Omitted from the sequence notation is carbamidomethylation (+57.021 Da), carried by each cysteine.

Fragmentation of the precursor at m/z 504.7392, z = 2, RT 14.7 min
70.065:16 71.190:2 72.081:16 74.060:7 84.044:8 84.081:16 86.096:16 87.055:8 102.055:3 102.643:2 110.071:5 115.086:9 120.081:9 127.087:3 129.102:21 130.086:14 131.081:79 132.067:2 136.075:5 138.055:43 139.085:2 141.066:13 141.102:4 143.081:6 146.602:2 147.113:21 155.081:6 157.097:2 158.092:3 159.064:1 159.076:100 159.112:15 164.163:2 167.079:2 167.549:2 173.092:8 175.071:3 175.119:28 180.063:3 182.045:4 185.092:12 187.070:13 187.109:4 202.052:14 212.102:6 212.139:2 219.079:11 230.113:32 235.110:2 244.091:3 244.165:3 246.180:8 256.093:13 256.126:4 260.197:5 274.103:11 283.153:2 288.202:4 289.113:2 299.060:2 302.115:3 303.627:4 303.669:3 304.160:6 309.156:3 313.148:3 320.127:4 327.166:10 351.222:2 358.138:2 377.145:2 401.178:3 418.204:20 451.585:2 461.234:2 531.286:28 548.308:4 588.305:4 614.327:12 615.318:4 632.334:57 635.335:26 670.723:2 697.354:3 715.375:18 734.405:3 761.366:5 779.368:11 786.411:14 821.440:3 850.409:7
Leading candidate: SAAM[Oxidation]TLNER
Reliability: very strong, 99%
Modified residues: oxidation on M4
Chemical formula: C39H69N13O16S
Calculated mass: 1007.4706 Da
Backbone bonds with an ion: 7 of 8
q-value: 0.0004
Precursor neutral mass: 1007.464 Da
Order taken from the database: S1-A2
Peak assignments:
mz,ion
74.06,Imm-T
84.04,Imm-E-H2O
86.10,Imm-L/I
87.06,Imm-N
102.06,Imm-E
115.09,AA-CO internal
131.08,a2
141.07,b2-H2O
143.08,AA internal
158.09,y1-NH3
159.08,b2
175.12,y1
212.10,b3-H2O
219.08,AM[Oxidation] internal
230.11,b3
244.09,NE internal
302.12,AM[Oxidation]T-H2O internal
304.16,y2
313.15,b4-CH4SO
320.13,AM[Oxidation]T internal
377.15,b4
401.18,y3-NH3
418.20,y3
531.29,y4
614.33,y5-H2O
632.33,y5
715.38,y6-CH4SO
761.37,y6-H2O
779.37,y6
786.41,y7-CH4SO
850.41,y7

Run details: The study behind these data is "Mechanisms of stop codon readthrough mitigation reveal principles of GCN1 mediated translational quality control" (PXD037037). Species listed for the study: Caenorhabditis elegans and Homo sapiens. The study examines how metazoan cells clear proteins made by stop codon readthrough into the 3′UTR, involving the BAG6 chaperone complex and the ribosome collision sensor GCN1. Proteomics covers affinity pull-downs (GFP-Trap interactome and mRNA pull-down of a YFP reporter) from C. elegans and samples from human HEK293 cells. The digest was prepared with trypsin. Acquisition: HCD on Q Exactive HF.